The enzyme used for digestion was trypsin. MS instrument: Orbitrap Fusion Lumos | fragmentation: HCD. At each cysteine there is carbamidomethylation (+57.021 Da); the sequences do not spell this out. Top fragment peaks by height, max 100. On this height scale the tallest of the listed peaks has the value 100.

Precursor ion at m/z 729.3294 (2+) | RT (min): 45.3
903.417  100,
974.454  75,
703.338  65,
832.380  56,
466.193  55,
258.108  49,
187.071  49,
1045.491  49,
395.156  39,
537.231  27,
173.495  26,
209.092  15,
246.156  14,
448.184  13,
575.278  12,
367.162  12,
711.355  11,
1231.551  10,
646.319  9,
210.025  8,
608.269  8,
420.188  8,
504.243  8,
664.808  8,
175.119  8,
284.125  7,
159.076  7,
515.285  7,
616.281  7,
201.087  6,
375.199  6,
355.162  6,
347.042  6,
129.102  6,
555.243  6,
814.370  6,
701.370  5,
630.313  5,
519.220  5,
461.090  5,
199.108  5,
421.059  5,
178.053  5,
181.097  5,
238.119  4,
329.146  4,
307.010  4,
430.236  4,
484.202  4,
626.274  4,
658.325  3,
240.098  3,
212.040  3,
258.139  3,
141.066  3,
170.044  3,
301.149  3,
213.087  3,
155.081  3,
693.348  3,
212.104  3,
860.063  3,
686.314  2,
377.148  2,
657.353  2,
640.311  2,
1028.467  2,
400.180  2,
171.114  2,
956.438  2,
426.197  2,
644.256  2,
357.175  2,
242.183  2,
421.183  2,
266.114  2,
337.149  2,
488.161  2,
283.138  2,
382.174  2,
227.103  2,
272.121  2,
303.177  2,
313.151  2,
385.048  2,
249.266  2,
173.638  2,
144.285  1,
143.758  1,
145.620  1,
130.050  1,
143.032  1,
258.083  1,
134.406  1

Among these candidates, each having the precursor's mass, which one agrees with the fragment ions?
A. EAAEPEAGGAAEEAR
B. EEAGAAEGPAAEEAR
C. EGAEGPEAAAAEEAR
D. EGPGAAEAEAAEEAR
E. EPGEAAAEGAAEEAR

Answer: E
Matches among the b and y ions: 10 for A, 7 for B, 9 for C, 9 for D and 19 for E.

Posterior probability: 99%
Peak labels: 175.119 = y1; 246.156 = y2; 375.199 = y3; 504.243 = y4; 575.278 = y5; 646.319 = y6; 703.338 = y7; 832.380 = y8; 903.417 = y9; 974.454 = y10; 1045.491 = y11; 1231.551 = y13; 616.281 = y13^2; 664.808 = y14^2; 227.103 = b2; 284.125 = b3; 484.202 = b5; 555.243 = b6; 626.274 = b7; 686.314 = y7-17; 814.370 = y8-18; 956.438 = y10-18; 1028.467 = y11-17; 209.092 = b2-18; 266.114 = b3-18; 395.156 = b4-18; 466.193 = b5-18; 537.231 = b6-18; 608.269 = b7-18; 199.108 = a2; 155.081 = internal PG; 159.076 = internal GE-28; 187.071 = internal GE; 201.087 = internal EA; 240.098 = internal GEA-18; 258.108 = internal GEA; 329.146 = internal GEAA; 355.162 = internal PGEA; 426.197 = internal PGEAA